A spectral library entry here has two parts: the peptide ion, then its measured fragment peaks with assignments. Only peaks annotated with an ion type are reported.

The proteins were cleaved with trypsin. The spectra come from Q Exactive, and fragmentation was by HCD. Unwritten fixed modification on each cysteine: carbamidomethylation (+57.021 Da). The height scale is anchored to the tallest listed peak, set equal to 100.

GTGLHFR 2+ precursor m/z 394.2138
• 86.097 — 100 <imm(L/I)>
• 459.247 — 28 <y3>
• 175.119 — 23 <y1>
• 322.188 — 23 <y2>
• 198.088 — 18 <b3-H2O>
• 131.082 — 18 <a2>
• 629.353 — 18 <y5>
• 315.179 — 16 <y5²⁺>
• 110.072 — 15 <imm(H)>
• 365.704 — 11 <y6²⁺>
• 159.077 — 10 <b2>
• 74.061 — 10 <imm(T)>
• 120.081 — 10 <imm(F)>
• 286.668 — 10 <y4²⁺>
• 141.067 — 8 <b2-H2O>
• 385.208 — 6 <precursor-H2O²⁺>
• 308.171 — 5 <internal GLH>
• 572.328 — 5 <y4>
• 442.220 — 4 <y3-NH3>
• 356.698 — 2 <y6-H2O²⁺>
• 216.098 — 2 <b3>
• 112.087 — 2 <imm(R-NH3)>
• 251.150 — 2 <internal LH>
• 305.162 — 2 <y2-NH3>
Match confidence: near certain

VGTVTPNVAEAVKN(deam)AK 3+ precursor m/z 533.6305
• 129.103 — 100 <a2>
• 571.316 — 67 <y11²⁺>
• 218.151 — 64 <y2>
• 831.462 — 57 <y8>
• 212.104 — 56 <internal PN>
• 240.134 — 52 <b3-H2O>
• 333.178 — 41 <y3>
• 201.124 — 40 <y2-NH3>
• 1141.631 — 39 <y11>
• 621.844 — 33 <y12²⁺>
• 157.097 — 33 <b2>
• 760.426 — 30 <y7>
• 311.172 — 25 <internal PNV>
• 147.114 — 23 <y1>
• 258.145 — 22 <b3>
• 930.529 — 22 <y9>
• 631.381 — 21 <y6>
• 651.347 — 21 <b7-H2O>
• 130.087 — 20 <y1-NH3>
• 461.270 — 19 <y4>
• 1044.579 — 16 <y10>
• 750.410 — 8 <y15²⁺>
• 416.233 — 8 <y8²⁺>
• 159.078 — 7 <internal GT>
• 371.194 — 7 <internal VAEA>
• 560.343 — 7 <y5>
• 201.089 — 7 <internal AE>
• 199.108 — 7 <internal TP>
• 613.328 — 6 <y12-NH3²⁺>
• 440.252 — 6 <b5-H2O>
• 412.219 — 6 <internal VTPN>
Match confidence: near certain